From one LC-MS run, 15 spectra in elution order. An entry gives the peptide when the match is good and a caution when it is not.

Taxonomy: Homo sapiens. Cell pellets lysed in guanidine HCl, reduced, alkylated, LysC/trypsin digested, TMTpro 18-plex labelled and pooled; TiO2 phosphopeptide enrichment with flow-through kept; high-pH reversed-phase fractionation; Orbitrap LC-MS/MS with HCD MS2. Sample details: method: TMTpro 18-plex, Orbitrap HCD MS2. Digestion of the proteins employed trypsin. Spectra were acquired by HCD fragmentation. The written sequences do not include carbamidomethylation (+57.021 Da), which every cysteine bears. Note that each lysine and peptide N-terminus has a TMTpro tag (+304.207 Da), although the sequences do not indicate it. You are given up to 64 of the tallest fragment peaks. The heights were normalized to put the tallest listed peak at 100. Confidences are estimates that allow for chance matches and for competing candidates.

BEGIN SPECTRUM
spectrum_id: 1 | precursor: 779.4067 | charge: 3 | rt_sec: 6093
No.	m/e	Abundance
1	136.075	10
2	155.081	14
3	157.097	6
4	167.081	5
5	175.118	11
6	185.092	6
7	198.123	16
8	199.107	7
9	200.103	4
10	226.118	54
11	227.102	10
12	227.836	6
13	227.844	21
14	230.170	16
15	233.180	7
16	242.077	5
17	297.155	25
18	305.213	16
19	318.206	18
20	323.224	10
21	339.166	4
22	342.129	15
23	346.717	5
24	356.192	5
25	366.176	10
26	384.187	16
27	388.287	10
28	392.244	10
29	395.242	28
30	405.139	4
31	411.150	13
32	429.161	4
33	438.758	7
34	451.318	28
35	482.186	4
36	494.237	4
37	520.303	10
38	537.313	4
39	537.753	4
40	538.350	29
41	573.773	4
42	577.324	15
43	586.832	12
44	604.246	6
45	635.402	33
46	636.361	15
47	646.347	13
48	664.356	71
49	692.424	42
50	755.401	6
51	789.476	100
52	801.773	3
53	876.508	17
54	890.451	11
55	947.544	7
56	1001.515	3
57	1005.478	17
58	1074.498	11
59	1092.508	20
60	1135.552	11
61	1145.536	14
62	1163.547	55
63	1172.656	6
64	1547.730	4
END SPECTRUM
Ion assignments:
155.08 → int. PG
157.10 → int. SP-CO
167.08 → int. SP-H2O
185.09 → int. SP
198.12 → int. PQ-CO
199.11 → int. PE-CO
200.10 → int. QA
226.12 → int. PQ
227.10 → int. PE
297.16 → int. APQ
305.21 → whole tag
318.21 → y3++
339.17 → int. SPGP
342.13 → int. PED
346.72 → y4++
384.19 → int. SAPQ
392.24 → b1
395.24 → y5++
429.16 → int. SPED
438.76 → y6++
451.32 → y1
520.30 → b2
538.35 → y2
577.32 → b3
586.83 → y9++
635.40 → y3
636.36 → a4
646.35 → b4-H2O
664.36 → b4
692.42 → y4
789.48 → y5
876.51 → y6
890.45 → b6
947.54 → y7
1005.48 → b7
1074.50 → b8-H2O
1092.51 → b8
1135.55 → a9
1145.54 → b9-H2O
1163.55 → b9
1172.66 → y9
Putative peptide: SQGSPEDSAPQASPGPSK isolated at M+1 - 0.99

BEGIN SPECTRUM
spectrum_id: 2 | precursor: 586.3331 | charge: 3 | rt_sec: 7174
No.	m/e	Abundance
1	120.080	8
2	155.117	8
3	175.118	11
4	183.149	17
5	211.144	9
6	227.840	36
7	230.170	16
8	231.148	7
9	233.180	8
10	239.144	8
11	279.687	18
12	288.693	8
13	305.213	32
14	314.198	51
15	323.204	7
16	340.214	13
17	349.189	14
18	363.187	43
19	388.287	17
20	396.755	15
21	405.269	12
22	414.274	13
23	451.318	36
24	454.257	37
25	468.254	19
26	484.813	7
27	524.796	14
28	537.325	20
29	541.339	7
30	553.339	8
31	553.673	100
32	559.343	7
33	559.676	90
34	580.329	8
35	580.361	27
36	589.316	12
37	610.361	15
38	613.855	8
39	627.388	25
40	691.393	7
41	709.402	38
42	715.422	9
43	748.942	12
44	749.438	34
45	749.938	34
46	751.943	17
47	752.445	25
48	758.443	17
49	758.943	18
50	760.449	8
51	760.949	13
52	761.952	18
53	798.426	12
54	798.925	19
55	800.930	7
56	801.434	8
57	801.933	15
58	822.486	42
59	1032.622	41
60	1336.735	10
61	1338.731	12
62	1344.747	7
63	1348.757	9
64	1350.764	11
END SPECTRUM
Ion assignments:
279.69 → b2++
305.21 → whole tag
314.20 → b3-H3PO4++
363.19 → b3++
451.32 → y1
468.25 → b5++
524.80 → b6++
541.34 → b2-NH3
553.67 → p-H3PO4+++
580.33 → p-H2O+++
580.36 → y2
589.32 → b7++
627.39 → b3-H3PO4
691.39 → y3-H2O
709.40 → y3
822.49 → y4
1032.62 → y6
Putative peptide: PRS[Phospho]PILEEK - 0.99

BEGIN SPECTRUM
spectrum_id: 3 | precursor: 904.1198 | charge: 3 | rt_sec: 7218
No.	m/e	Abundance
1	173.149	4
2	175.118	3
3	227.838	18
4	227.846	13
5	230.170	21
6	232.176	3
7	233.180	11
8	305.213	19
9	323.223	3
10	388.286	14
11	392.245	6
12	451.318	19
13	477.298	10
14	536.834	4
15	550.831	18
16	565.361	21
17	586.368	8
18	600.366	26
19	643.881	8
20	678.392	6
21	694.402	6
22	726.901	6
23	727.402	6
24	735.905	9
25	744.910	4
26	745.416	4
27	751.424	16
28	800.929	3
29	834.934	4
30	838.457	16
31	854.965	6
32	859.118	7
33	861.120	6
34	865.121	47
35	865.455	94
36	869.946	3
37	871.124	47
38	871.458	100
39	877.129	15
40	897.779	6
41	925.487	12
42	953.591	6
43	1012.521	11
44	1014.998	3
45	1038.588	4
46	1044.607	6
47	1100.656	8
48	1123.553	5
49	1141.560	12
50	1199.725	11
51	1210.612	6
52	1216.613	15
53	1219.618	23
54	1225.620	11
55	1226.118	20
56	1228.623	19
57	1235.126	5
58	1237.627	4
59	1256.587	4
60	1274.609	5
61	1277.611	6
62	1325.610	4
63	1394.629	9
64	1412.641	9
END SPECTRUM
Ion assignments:
305.21 → whole tag
392.25 → b1
451.32 → y1
477.30 → b3++
550.83 → b4++
565.36 → y2
600.37 → b5++
643.88 → b6++
678.39 → b7-H3PO4++
694.40 → y3
735.91 → b8-H3PO4++
751.42 → y4
838.46 → y5
871.12 → p-H3PO4+++
871.46 → p-H3PO4+++ M+1
897.78 → p-H2O+++
925.49 → y6
953.59 → b3
1012.52 → y7
1100.66 → b4
1123.55 → y8-H2O
1141.56 → y8
1199.73 → b5
1256.59 → y9
1325.61 → y10-H3PO4
1412.64 → y11-H3PO4
Putative peptide: SKEFVSS[Phospho]DESSSGENK isolated at M+1 - 0.90; else SKEFVS[Phospho]SDESSSGENK isolated at M+1 - 0.05
Same sequence; the site is what is uncertain.

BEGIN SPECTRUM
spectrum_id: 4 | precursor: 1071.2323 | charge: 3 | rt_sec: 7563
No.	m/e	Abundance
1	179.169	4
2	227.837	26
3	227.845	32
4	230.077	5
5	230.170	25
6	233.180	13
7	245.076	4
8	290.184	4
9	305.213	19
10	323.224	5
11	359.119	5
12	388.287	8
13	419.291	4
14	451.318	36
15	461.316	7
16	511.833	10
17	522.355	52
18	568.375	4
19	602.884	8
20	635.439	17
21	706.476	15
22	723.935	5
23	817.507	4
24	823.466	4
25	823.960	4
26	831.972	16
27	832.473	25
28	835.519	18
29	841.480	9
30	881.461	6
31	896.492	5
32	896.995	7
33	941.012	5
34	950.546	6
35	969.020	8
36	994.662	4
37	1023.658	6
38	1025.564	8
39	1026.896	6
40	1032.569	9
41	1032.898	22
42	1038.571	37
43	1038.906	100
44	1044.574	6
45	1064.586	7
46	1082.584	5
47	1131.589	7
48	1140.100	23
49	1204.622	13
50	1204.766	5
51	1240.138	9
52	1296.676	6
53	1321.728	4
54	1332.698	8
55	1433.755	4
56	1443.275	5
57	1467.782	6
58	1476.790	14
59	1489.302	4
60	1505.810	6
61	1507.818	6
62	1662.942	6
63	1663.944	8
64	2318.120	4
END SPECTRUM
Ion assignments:
305.21 → whole tag
359.12 → int. NDE
451.32 → y1
461.32 → b1
511.83 → b3++
522.36 → y2
568.38 → b4++
602.88 → b5-H3PO4++
635.44 → y3
706.48 → y4
723.94 → b7-H3PO4++
817.51 → y5-H2O
831.97 → b9-H3PO4++
832.47 → b9-H3PO4++ M+1
835.52 → y5
896.49 → b10-H3PO4++
897.00 → b10-H3PO4++ M+1
950.55 → y6
994.66 → a3
1064.59 → y7
1204.77 → b5-H3PO4
1321.73 → y10
1662.94 → b9-H3PO4
1663.94 → b9-H3PO4 M+1
Putative peptide: RKELS[Phospho]QNTDESGLNDEAIAK isolated at M+1 - 0.55; else RKELS[Phospho]QN[Deamidated]TDESGLNDEAIAK - 0.20; else RKELS[Phospho]QNTDESGLN[Deamidated]DEAIAK - 0.15; else RKELS[Phospho]Q[Deamidated]NTDESGLNDEAIAK - 0.05
Deamidation and a 13C precursor both add about 1 Da.

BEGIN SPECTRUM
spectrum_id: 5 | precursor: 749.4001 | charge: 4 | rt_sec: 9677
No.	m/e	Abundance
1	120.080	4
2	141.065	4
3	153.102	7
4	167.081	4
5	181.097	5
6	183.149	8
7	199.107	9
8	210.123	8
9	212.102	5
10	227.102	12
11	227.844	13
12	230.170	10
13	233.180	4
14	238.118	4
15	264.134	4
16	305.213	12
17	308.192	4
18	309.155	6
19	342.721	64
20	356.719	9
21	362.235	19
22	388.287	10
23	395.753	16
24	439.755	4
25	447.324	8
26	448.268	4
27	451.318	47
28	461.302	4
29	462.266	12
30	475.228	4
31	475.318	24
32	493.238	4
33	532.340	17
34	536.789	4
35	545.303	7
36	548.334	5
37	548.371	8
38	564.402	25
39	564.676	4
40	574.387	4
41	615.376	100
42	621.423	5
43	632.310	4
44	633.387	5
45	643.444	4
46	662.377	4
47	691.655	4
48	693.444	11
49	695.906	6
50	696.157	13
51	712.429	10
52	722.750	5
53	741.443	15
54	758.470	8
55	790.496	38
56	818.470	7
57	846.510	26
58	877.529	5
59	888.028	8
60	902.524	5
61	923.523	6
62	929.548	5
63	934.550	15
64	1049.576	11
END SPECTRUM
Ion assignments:
181.10 → int. TP-H2O
199.11 → int. TP
212.10 → int. PN
227.10 → int. PE
305.21 → whole tag
309.16 → int. PPN
362.24 → b1
395.75 → y4++
447.32 → a2
451.32 → y1
475.32 → b2
532.34 → b3
548.33 → int. KN[Deamidated]
564.40 → y2
564.68 → y10+++
615.38 → b4-H3PO4
643.44 → int. PIK
693.44 → y3
712.43 → b5-H3PO4
741.44 → y8++
758.47 → int. PIKN[Deamidated]
790.50 → y4
846.51 → y10++
877.53 → y5
888.03 → y11-H2O++
902.52 → int. PIKN[Deamidated]GS
923.52 → b7-H3PO4
934.55 → y6
1049.58 → y7
Putative peptide: GIGT[Phospho]PPNT[Phospho]TPIKN[Deamidated]GSPEIK - 0.90

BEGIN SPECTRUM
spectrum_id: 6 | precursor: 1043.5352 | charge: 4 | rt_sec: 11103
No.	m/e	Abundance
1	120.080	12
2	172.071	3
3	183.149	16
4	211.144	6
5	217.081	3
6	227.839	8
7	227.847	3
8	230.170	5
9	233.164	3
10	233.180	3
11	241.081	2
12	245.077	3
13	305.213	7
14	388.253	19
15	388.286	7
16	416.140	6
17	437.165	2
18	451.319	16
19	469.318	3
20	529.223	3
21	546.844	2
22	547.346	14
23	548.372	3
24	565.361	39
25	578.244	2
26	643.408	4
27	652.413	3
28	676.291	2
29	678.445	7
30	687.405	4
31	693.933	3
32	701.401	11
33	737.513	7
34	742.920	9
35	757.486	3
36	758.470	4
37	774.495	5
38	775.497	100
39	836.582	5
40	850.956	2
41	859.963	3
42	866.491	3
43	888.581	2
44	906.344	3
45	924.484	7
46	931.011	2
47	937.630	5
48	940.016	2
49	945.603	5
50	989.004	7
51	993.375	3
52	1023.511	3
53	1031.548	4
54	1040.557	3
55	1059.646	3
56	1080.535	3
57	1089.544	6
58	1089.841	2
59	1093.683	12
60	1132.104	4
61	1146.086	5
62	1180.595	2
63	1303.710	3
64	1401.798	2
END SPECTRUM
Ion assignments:
120.08 → immonium F
172.07 → int. NG
183.15 → int. PI-CO
211.14 → int. PI
217.08 → int. SE
245.08 → int. DE
305.21 → whole tag
388.25 → y4++
416.14 → int. DENG
451.32 → y1
469.32 → b3++
547.35 → b5-H3PO4++
565.36 → y2
652.41 → b7-H3PO4++
678.45 → y3
701.40 → b7++
737.51 → b1
742.92 → b8-H2O++
757.49 → y4-H2O
758.47 → y4-NH3
775.50 → y4
836.58 → b2
850.96 → b10-H2O++
859.96 → b10++
888.58 → y5
924.48 → b11++
937.63 → b3
940.02 → b12-H3PO4++
945.60 → y6
989.00 → b12++
1023.51 → b13-H2O++
1040.56 → b14-H3PO4++
1059.65 → y7
1080.54 → b14-H2O++
1089.54 → b14++
1093.68 → b5-H3PO4
1146.09 → b15++
1180.60 → b16-H2O++
1303.71 → y9
1401.80 → b7
Putative peptide: KVTSS[Phospho]PITSEEESNLSNDFIDENGLPINK isolated at M+1 - 0.45; else KVTSS[Phospho]PITSEEESNLSN[Deamidated]DFIDENGLPINK - 0.40; else KVTS[Phospho]SPITSEEESNLSNDFIDENGLPINK isolated at M+1 - 0.10

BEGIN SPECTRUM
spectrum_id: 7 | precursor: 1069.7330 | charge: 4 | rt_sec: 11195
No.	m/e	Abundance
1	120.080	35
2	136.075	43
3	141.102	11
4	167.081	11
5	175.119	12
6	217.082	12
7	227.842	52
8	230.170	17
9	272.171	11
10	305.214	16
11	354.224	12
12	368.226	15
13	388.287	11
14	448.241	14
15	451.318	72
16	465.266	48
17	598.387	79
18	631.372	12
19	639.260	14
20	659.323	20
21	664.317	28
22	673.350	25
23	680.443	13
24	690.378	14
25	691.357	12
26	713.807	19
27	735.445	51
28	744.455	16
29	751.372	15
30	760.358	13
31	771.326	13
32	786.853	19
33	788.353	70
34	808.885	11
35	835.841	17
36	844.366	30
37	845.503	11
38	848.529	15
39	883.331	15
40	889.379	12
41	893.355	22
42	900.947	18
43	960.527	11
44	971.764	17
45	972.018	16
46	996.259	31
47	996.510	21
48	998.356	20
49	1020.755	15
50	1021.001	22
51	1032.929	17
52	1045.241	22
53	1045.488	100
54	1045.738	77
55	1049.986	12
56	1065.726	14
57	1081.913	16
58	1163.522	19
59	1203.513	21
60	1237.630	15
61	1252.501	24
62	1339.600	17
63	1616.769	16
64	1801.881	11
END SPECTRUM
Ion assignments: no ion series assigned
Putative peptide: unknown

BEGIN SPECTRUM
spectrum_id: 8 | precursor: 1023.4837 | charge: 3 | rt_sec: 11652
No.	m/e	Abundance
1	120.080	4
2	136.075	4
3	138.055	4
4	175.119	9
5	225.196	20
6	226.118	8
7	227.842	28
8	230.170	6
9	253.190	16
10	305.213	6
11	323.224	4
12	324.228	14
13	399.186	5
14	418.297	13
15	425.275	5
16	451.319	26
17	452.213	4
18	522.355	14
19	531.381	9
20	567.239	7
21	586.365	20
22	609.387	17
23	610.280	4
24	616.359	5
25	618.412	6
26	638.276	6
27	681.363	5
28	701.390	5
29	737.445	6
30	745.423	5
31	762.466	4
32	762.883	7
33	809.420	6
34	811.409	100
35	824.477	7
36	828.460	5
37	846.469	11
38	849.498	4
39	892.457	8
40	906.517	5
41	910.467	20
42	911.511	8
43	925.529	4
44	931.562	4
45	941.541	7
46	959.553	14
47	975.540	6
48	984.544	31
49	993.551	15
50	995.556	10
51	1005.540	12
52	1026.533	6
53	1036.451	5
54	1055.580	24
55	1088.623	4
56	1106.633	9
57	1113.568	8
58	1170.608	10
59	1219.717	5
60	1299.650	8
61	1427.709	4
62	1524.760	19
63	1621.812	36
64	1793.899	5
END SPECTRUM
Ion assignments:
305.21 → whole tag
418.30 → b1
451.32 → y1
522.36 → y2
531.38 → b2
609.39 → y3
618.41 → b3
737.45 → y4
762.47 → b5
824.48 → y5
849.50 → b6
906.52 → b7
911.51 → y6
975.54 → b8-H2O
993.55 → b8
1026.53 → y7
1088.62 → b9-H2O
1106.63 → b9
1113.57 → y8
1219.72 → b10
Putative peptide: IISGSSGSLLS[Phospho]SGS[Phospho]QESDSSQSAK isolated at M+1 - 0.35; else IISGSSGSLLSS[Phospho]GS[Phospho]QESDSSQSAK isolated at M+1 - 0.35; else IISGSSGSLLS[Phospho]S[Phospho]GSQESDSSQSAK isolated at M+1 - 0.30
Same sequence; the site is what is uncertain.

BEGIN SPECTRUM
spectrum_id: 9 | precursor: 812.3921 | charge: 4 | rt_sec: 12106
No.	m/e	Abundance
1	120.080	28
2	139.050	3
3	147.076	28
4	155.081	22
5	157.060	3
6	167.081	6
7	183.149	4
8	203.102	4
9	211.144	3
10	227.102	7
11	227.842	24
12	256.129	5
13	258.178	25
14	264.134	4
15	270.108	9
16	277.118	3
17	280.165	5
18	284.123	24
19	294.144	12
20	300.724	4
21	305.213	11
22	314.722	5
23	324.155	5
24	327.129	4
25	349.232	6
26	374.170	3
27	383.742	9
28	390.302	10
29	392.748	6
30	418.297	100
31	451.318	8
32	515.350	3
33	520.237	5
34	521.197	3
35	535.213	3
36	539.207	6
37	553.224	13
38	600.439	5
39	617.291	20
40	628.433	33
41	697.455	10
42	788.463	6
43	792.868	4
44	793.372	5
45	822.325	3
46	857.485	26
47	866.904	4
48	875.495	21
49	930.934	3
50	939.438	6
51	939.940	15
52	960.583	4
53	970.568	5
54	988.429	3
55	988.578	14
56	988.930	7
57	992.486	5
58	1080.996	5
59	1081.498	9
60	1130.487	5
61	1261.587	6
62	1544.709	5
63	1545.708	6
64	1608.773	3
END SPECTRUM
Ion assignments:
120.08 → immonium F
147.08 → y1
155.08 → int. PG
183.15 → int. PL-CO
211.14 → int. PL
227.10 → int. EP
270.11 → int. PGN[Deamidated]
277.12 → y2-NH3
284.12 → int. PGE
294.14 → y2
305.21 → whole tag
324.16 → int. PPE
327.13 → int. PGN[Deamidated]G
374.17 → int. PEF
390.30 → a1
418.30 → b1
515.35 → b2
520.24 → y4
539.21 → int. PGN[Deamidated]GPD
553.22 → int. PGEPGN[Deamidated]
600.44 → a3
617.29 → y5
628.43 → b3
788.46 → b4
857.49 → b5-H2O
875.50 → b5
939.44 → y17-H3PO4++
960.58 → a6
970.57 → b6-H2O
988.43 → y17++
988.58 → b6
988.93 → y17++ M+1
1081.00 → y20-H3PO4++
1081.50 → y20-H3PO4++ M+1
1608.77 → y14-H3PO4
Putative peptide: LPLCSLPGEPGN[Deamidated]GPDQQLQRS[Phospho]PPEFQ - 0.85; else something unlisted - 0.15

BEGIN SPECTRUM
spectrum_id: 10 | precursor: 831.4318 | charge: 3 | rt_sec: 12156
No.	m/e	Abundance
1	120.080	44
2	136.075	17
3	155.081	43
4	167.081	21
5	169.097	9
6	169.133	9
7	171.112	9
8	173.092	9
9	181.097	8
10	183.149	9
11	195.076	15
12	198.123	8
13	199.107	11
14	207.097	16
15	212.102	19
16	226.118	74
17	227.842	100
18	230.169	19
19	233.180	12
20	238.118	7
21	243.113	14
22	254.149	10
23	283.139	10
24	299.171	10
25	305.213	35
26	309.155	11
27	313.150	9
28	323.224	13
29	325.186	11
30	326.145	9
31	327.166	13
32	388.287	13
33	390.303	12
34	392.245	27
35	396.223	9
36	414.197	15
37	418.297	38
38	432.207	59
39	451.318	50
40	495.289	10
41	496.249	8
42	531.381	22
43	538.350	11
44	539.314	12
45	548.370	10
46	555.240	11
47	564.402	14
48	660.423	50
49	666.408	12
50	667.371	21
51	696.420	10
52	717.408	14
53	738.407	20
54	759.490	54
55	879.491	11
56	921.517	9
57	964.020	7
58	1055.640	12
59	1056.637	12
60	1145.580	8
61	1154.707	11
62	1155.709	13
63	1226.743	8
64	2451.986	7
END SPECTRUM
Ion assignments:
207.10 → y2
226.12 → int. PGA
299.17 → int. QVA
305.21 → whole tag
325.19 → int. PQV
327.17 → int. PGAT
390.30 → a1
396.22 → int. VAPQ
414.20 → y5-H2O
418.30 → b1
432.21 → y5
531.38 → b2
660.42 → b3
759.49 → b4
1055.64 → b7
1056.64 → b7 M+1
1154.71 → b8
1155.71 → b8 M+1
Putative peptide: IIEVAPQVATQNVNPT[Phospho]PGATS isolated at M+1 - 0.80; else IIEVAPQVAT[Phospho]QNVNPTPGATS isolated at M+1 - 0.10
Same sequence; the site is what is uncertain.

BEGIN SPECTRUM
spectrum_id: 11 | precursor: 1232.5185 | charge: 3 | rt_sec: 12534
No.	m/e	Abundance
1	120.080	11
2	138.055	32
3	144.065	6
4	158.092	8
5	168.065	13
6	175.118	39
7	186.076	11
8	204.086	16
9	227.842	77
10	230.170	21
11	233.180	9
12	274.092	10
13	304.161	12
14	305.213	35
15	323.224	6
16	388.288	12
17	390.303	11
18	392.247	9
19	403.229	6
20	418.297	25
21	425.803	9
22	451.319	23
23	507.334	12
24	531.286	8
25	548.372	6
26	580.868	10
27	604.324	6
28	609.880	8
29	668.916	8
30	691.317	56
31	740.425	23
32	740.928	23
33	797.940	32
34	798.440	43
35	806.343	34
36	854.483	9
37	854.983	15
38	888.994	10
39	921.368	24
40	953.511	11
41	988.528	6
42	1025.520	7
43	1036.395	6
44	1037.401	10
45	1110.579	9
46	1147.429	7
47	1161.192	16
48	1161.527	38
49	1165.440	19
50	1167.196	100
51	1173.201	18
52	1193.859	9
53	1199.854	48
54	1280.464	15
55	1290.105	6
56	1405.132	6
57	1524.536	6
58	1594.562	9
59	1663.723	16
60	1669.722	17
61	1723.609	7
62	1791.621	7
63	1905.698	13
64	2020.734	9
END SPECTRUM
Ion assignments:
120.08 → immonium F
158.09 → y1-NH3
175.12 → y1
304.16 → y2
305.21 → whole tag
390.30 → a1
403.23 → y3
418.30 → b1
425.80 → b2++
507.33 → b3++
531.29 → y4
580.87 → b4++
691.32 → y5
740.43 → b7++
740.93 → b7++ M+1
797.94 → b8++
798.44 → b8++ M+1
806.34 → y6
854.48 → b9++
854.98 → b9++ M+1
888.99 → b10-H3PO4++
921.37 → y7
953.51 → b11-H3PO4++
1036.40 → y8
1037.40 → y8 M+1
1147.43 → y9-H2O
1165.44 → y9
1280.46 → y10
1524.54 → y12
Putative peptide: IKYFGFDDLS[Phospho]ES[Phospho]EDDEDDDCQVER isolated at M+1 - 0.99

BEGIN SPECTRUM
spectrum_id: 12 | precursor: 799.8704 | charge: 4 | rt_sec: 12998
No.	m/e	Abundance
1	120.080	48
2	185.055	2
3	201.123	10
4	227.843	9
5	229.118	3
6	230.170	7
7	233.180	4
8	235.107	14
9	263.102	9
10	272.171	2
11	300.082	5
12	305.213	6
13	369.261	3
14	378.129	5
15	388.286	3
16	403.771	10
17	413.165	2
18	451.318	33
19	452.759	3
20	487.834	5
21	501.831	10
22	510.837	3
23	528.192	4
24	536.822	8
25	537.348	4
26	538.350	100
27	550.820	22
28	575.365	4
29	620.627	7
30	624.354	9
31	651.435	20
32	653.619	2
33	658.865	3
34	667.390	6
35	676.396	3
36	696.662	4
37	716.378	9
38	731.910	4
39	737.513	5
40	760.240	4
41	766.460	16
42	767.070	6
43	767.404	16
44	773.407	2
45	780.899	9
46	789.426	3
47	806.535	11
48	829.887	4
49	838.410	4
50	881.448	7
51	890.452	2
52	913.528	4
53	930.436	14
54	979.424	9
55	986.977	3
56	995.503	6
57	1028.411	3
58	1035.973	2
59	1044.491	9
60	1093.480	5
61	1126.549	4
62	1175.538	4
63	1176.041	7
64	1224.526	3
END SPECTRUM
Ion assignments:
120.08 → immonium F
201.12 → int. IS
229.12 → int. DL
235.11 → int. DF-CO
263.10 → int. DF
305.21 → whole tag
369.26 → b1++
378.13 → int. DFD
403.77 → b2-H3PO4++
451.32 → y1
452.76 → b2++
501.83 → b4-H3PO4++
538.35 → y2
550.82 → b4++
575.37 → b5-H3PO4++
624.35 → b5++
651.44 → y3
658.87 → b6-H3PO4++
716.38 → b7-H3PO4++
737.51 → b1
766.46 → y4
780.90 → b8-H3PO4++
806.54 → b2-H3PO4
829.89 → b8++
838.41 → b9-H3PO4++
913.53 → y5
979.42 → b11-H3PO4++
1028.41 → b11++
1035.97 → b12-H3PO4++
1093.48 → b13-H3PO4++
1224.53 → b15-H3PO4++
Putative peptide: KS[Phospho]PVFS[Phospho]DEDS[Phospho]DLDFDISK - 0.99

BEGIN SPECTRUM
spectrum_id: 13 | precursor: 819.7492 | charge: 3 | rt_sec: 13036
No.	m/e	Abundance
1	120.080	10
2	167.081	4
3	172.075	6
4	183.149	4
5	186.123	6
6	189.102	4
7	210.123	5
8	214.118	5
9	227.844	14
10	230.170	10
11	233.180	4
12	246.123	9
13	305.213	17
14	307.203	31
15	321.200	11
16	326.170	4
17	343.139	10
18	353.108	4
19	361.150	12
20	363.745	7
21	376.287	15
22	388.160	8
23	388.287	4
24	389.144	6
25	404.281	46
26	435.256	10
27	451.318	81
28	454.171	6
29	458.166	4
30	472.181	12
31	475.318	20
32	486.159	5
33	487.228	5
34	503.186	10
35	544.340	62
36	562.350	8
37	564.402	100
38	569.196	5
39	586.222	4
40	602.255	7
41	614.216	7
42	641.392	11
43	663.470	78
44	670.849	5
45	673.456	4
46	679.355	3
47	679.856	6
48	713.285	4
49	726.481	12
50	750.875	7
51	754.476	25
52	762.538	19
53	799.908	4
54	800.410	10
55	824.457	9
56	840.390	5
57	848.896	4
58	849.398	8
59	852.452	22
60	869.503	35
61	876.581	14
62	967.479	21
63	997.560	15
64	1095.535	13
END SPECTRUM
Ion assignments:
120.08 → immonium F
186.12 → int. NV-CO
214.12 → int. NV
305.21 → whole tag
326.17 → int. PLD
376.29 → a1
404.28 → b1
451.32 → y1
475.32 → b2
544.34 → b3-H3PO4
564.40 → y2
641.39 → b4-H3PO4
663.47 → y3
754.48 → b5-H3PO4
762.54 → y4
824.46 → a5
852.45 → b5
869.50 → b6-H3PO4
876.58 → y5
967.48 → b6
997.56 → b7-H3PO4
1095.54 → b7
Putative peptide: VAS[Phospho]PLDQN[Deamidated]GS[Phospho]FNVVIK - 0.85; else something unlisted - 0.15

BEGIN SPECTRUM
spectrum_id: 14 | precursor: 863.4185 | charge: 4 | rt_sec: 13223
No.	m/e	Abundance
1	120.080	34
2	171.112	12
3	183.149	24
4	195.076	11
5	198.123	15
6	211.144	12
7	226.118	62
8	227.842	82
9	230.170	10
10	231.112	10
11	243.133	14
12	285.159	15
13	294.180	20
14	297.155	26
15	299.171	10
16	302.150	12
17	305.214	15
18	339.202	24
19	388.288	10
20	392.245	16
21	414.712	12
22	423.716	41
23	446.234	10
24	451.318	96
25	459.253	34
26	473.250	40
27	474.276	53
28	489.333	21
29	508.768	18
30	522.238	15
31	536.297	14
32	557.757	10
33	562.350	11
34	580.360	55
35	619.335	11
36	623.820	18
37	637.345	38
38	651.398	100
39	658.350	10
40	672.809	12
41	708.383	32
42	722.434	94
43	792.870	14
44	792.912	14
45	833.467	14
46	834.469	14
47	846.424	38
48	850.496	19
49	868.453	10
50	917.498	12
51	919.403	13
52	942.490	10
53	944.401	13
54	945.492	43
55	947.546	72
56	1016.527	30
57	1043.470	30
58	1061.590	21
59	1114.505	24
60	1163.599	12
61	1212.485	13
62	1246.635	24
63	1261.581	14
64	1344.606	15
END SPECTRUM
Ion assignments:
120.08 → immonium F
171.11 → int. VA
183.15 → int. PL-CO
198.12 → int. PQ-CO
211.14 → int. PL
226.12 → int. PQ
243.13 → int. LE
297.16 → int. PQA
299.17 → int. LQG
305.21 → whole tag
339.20 → int. PLQ
392.25 → b1
451.32 → y1
474.28 → y6++
536.30 → b3
562.35 → y2-H2O
580.36 → y2
619.34 → b4-H2O
637.35 → b4
651.40 → y3
708.38 → b5
722.43 → y4
833.47 → y5-NH3
834.47 → y5-NH3 M+1
850.50 → y5
944.40 → b7-H3PO4
947.55 → y6
1043.47 → b8-H3PO4
1061.59 → y7
1114.51 → b9-H3PO4
1212.49 → b9
1261.58 → b10-H3PO4
Putative peptide: SSGTAS[Phospho]S[Phospho]VAFT[Phospho]PLQGLEIVNPQAAEK - 0.98

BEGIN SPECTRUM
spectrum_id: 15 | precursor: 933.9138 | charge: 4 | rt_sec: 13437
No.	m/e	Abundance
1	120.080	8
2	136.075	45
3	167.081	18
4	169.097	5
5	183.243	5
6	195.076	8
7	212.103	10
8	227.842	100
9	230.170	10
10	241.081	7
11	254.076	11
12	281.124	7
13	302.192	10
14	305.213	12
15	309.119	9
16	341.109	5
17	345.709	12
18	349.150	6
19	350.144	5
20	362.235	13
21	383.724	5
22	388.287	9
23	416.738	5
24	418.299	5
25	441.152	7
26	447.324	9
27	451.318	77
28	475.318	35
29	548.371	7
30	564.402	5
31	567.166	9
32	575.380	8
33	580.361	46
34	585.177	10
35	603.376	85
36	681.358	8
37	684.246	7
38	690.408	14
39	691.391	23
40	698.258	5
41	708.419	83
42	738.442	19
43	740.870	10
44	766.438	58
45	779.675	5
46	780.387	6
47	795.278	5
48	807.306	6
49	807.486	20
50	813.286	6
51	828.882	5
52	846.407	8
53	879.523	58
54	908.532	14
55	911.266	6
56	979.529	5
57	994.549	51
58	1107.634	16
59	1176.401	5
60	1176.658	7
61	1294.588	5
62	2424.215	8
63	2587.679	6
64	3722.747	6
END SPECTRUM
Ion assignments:
136.08 → immonium Y
212.10 → int. PN
305.21 → whole tag
345.71 → y3-H2O++
362.24 → b1
447.32 → a2
451.32 → y1
475.32 → b2
575.38 → a3
580.36 → y2
603.38 → b3
690.41 → y3-H2O
691.39 → y3-NH3
708.42 → y3
738.44 → a4
740.87 → y10++
766.44 → b4
807.49 → y4
879.52 → b5
908.53 → y5
994.55 → b6
1107.63 → b7
1176.66 → b8-H3PO4
Putative peptide: GIQYIDLS[Phospho]SDS[Phospho]EDVVS[Phospho]PNCSNTVQEK - 0.25; else GIQYIDLS[Phospho]S[Phospho]DSEDVVS[Phospho]PNCSNTVQEK - 0.25; else GIQYIDLSS[Phospho]DS[Phospho]EDVVS[Phospho]PNCSNTVQEK - 0.20; else GIQYIDLS[Phospho]S[Phospho]DS[Phospho]EDVVSPNCSNTVQEK - 0.10; else something unlisted - 0.20
Same sequence; the site is what is uncertain.